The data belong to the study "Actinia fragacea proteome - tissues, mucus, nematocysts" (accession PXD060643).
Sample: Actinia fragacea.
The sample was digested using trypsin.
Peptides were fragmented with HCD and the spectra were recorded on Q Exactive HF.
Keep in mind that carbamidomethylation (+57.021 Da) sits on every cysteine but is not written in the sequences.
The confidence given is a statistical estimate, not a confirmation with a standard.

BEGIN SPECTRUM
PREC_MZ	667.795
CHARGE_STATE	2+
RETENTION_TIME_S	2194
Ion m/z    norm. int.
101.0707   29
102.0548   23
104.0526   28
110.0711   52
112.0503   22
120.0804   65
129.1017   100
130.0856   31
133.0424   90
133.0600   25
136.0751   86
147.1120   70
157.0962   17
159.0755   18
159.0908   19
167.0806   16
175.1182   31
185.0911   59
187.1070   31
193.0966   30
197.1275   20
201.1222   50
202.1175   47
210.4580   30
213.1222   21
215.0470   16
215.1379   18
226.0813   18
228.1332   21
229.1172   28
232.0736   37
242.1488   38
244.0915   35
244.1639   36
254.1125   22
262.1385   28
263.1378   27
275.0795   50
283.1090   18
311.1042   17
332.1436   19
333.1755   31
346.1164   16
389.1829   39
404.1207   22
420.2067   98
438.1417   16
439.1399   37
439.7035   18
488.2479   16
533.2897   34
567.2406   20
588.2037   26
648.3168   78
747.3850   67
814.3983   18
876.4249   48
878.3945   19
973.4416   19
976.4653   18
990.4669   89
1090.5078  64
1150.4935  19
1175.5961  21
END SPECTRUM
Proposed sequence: (+42.01)-AACNEVDISADK, probability 99%
Mods: acetylation on the N-terminus | Explained intensity: 44% | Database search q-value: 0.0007 | Protein match: Polyamine-modulated factor 1-like isoform X1 (LOC116307933, A0A6P8J3A2) | Residues: 2-13 | Order not fixed by the main ion series: A1-A2
Annotated peaks: 102.0548 imm. E; 129.1017 y1-H2O; 130.0856 y1-NH3; 133.0424 imm. C(cam); 147.1120 y1; 157.0962 a2; 167.0806 b2-H2O; 185.0911 b2; 262.1385 y2; 333.1755 y3; 346.1164 ACN internal; 404.1207 CNE internal; 420.2067 y4; 533.2897 y5; 567.2406 y10-NH3++; 588.2037 b5; 648.3168 y6; 747.3850 y7; 876.4249 y8; 973.4416 y9-NH3; 990.4669 y9; 1150.4935 y10